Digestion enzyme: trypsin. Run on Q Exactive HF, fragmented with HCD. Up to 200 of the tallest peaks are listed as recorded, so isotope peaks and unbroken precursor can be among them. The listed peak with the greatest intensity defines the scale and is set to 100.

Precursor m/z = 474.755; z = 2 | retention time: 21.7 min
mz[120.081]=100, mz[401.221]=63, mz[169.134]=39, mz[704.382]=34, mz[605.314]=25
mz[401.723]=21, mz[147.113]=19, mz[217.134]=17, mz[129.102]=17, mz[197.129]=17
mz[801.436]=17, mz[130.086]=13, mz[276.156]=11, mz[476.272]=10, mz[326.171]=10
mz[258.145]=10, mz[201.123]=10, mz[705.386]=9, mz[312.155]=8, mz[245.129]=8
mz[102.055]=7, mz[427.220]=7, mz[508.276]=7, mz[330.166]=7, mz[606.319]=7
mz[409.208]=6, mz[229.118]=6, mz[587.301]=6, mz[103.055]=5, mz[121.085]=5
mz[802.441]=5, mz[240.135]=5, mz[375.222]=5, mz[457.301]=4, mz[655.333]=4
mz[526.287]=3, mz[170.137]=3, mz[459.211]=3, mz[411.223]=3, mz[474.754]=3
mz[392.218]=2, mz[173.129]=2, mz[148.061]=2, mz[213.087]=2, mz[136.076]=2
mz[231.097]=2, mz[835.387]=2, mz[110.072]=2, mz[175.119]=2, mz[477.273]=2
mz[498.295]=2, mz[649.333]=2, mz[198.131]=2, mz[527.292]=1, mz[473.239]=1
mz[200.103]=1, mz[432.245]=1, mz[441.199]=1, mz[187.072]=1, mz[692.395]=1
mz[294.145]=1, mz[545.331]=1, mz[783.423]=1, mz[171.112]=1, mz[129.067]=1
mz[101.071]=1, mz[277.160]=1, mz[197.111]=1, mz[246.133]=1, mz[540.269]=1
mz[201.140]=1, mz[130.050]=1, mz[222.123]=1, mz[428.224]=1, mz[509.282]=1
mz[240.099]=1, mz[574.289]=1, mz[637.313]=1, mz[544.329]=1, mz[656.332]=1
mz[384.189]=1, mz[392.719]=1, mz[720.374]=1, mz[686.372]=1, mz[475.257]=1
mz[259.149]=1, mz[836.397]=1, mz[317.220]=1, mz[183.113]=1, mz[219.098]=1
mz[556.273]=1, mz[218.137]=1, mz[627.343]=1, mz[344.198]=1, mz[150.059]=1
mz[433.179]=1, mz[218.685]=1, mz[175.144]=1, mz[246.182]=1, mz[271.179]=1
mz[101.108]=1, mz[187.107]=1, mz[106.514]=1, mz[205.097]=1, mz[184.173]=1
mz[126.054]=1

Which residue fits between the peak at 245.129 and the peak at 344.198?
Peak-to-peak difference 99.069; matches valine (V), residue mass 99.068.

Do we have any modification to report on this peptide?
No, there is none to report.

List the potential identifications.
1. FPVETVEK: 0.99

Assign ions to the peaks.
120.081: imm F, 401.221: y7^2+, 169.134: internal-PV-CO, 704.382: y6, 605.314: y5, 401.723: y7^2+ isotope, 147.113: y1, 217.134: a2, 129.102: y1-H2O, 197.129: internal-PV, 801.436: y7, 130.086: y1-NH3, 276.156: y2, 326.171: internal-PVE, 258.145: y2-H2O, 201.123: internal-TV, 705.386: y6 isotope, 312.155: internal-VET-H2O, 245.129: b2, 102.055: imm E, 427.220: internal-PVET, 330.166: internal-VET, 606.319: y5 isotope, 229.118: internal-VE, 587.301: y5-H2O, 121.085: imm F isotope, 802.441: y7 isotope, 375.222: y3, 655.333: internal-PVETVE, 526.287: internal-PVETV, 170.137: internal-PV-CO isotope, 459.211: internal-ETVE, 474.754: precursor^2+, 392.218: y7-H2O^2+, 173.129: internal-TV-CO, 213.087: internal-ET-H2O, 231.097: internal-ET, 198.131: internal-PV isotope, 527.292: internal-PVETV isotope, 783.423: y7-H2O, 277.160: y2 isotope, 246.133: b2 isotope, 428.224: internal-PVET isotope, 574.289: b5, 656.332: internal-PVETVE isotope, 392.719: y7-H2O^2+ isotope, 686.372: y6-H2O, 475.257: precursor^2+ isotope, 259.149: y2-H2O isotope, 183.113: internal-TV-H2O, 556.273: b5-H2O, 218.137: a2 isotope, 344.198: b3, 101.108: imm K

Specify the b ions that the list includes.
b2, b3 and b5.